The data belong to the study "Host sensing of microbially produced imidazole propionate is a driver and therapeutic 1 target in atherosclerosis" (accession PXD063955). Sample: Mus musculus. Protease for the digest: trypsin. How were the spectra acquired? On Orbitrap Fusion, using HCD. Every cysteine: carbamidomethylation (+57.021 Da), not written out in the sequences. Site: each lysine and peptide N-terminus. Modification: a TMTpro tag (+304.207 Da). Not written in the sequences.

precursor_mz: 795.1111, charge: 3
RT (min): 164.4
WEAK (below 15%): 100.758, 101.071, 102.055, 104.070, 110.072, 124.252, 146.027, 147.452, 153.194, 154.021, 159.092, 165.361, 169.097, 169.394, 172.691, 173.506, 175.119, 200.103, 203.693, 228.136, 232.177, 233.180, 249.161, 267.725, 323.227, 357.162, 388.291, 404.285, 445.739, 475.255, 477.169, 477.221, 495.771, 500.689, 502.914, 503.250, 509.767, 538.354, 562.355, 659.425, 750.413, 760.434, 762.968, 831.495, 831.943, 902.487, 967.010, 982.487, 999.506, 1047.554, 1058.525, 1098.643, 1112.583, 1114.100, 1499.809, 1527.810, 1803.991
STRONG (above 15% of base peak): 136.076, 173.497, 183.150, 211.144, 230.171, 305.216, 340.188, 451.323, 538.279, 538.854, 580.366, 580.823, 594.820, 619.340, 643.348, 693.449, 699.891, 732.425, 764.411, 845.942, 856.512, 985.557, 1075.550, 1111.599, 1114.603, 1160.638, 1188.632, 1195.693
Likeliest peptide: GRNEEQGIPLEYLEK
Conf.: confident, 99%
Molecular formula: C93[13C]14H173N23[15N]4O33; Calculated monoisotopic mass: 2382.3040 Da; Bonds covered: 10 of 14; Taxon: Mus musculus; Precursor neutral mass: 2382.311 Da; Order taken from the database: G1-E5
Assignments: 451.323 [y1], 580.366 [y2], 693.449 [y3], 856.512 [y4], 985.557 [y5], 1098.643 [y6], 1195.693 [y7], 445.739 [b5^2], 509.767 [b6^2], 1075.550 [b7], 538.279 [b7^2], 1188.632 [b8], 594.820 [b8^2], 643.348 [b9^2], 699.891 [b10^2], 1527.810 [b11], 764.411 [b11^2], 845.942 [b12^2], 902.487 [b13^2], 967.010 [b14^2], 562.355 [y2-H2O], 1058.525 [b7-NH3], 1047.554 [a7], 1160.638 [a8], 183.150 [internal-IP-CO], 211.144 [internal-IP], 340.188 [internal-PLE], 503.250 [internal-PLEY], 101.071 [immonium Q], 102.055 [immonium E], 136.076 [immonium Y], 305.216 [intact tag]